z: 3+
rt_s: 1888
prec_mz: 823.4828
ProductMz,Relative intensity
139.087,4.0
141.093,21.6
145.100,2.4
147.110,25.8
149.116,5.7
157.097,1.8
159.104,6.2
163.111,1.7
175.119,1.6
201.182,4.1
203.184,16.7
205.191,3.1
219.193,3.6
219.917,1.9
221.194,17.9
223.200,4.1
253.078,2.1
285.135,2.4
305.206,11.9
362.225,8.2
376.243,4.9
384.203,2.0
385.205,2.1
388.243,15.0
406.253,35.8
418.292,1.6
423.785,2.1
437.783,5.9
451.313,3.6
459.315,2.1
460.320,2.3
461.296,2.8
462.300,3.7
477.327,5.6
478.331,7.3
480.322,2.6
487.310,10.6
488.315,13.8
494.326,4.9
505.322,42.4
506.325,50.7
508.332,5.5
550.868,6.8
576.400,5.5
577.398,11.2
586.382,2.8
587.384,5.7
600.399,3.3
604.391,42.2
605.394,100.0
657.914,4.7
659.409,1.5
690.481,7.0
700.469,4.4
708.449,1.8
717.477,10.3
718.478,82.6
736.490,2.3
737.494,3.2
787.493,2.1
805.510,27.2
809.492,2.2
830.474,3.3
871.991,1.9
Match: [iTRAQ8plex]-K[iTRAQ8plex]HILVDTEDTTVGK[iTRAQ8plex]
ID confidence: 90%
Competing matches: none close
Monoisotopic mass: 2467.4414 Da
Protein: VCBS repeat-containing protein (C7M84_000902, A0A423TV81)
Protein positions: 355-368
Taxon: Penaeus vannamei
Precursor neutral mass: 2467.427 Da
Cleavage: one end was not made by the enzyme
What each peak is:
- y(1), 451.313
- y(2), 508.332
- y(4), 708.449
- y(5), 809.492
- b(1), 737.494
- b(2)^2+, 437.783
- b(3)^2+, 494.326
- b(4)^2+, 550.868
- b(5)^2+, 600.399
- b(6)^2+, 657.914
- b(9)^2+, 830.474
- b(10)-H2O^2+, 871.991

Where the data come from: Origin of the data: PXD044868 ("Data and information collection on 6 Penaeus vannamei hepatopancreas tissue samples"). In terms of species, the sample is from Penaeus vannamei. The sample: material: hepatopancreas; treatment: white spot syndrome virus infection; time: 12 h post infection. Protease for the digest: trypsin. Spectra from Q Exactive HF.